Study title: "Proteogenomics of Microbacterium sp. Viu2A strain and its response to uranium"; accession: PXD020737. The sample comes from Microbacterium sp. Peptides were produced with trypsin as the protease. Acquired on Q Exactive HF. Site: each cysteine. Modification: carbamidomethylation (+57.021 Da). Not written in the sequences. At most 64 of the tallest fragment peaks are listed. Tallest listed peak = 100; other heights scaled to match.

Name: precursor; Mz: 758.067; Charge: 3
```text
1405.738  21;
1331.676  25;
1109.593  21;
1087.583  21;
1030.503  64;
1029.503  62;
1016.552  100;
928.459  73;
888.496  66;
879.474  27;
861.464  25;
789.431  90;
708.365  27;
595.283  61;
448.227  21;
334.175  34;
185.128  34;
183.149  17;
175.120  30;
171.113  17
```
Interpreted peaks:
175.120	y1+
595.283	y5+
708.365	y6+
928.459	y8+
1029.503	y9+
879.474	b9+
861.464	b9-H2O+
334.175	GYL internal
1030.503	y9+ isotope
Call: VSGAQVHTVPGPITGYLSGFER - 0.90
Elemental formula: C102H158N28O31
Theoretical neutral mass: 2271.1648 Da
Matched intensity: 48%
Bonds covered: 6 of 21
Precursor neutral mass: 2271.179 Da
Order taken from the database: V1-V9, P10-I13, G15-Y16, S18-E21